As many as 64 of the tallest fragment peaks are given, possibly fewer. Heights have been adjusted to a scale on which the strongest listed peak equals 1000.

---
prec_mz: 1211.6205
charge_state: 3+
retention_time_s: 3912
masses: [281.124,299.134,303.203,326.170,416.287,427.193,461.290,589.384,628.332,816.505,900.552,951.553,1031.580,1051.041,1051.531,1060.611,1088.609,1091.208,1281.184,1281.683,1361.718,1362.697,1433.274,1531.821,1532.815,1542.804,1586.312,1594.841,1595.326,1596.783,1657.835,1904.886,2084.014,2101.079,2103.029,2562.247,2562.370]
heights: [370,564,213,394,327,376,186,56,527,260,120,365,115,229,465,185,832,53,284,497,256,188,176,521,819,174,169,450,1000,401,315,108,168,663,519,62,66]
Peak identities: {"b(3)-H2O": 299.134, "y(3)": 303.203, "y(4)": 416.287, "b(4)-H2O": 427.193, "int PLLH": 461.290, "int PLDSSK": 628.332, "y(8)": 900.552, "y(9)": 1031.580, "y(19)(2+)": 1051.041, "b(19)(2+)": 1051.531, "y(23)(2+)": 1281.184, "y(23)(2+) isotope": 1281.683, "y(12)": 1361.718, "y(14)": 1531.821, "b(14)": 1532.815, "y(29)-NH3(2+)": 1586.312, "y(29)(2+)": 1594.841, "b(19)-H2O": 2084.014, "y(19)": 2101.079}
Proposed peptide: NTTQPLDSSKPLLHPVEEDGINSEMKENILGVK (prob. 0.90)
Formula: C156H258N42O55S
Intensity explained: 56%
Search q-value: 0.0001
Measured neutral mass: 3631.840 Da

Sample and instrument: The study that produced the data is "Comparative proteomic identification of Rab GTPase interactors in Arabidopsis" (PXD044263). Taxonomy: Arabidopsis thaliana. Sample conditions: strain: Col-0; material: roots; treatment: naphthyl acetic acid; dose: 5 µM; time: 3 days after treatment (17 days growth); medium: 0.3x Murashige and Skoog, 1% sucrose, liquid; extract: anti-GFP co-immunoprecipitation of crosslinked microsomes. Protein cleavage by trypsin. The mass spectrometer used for acquisition was Q Exactive.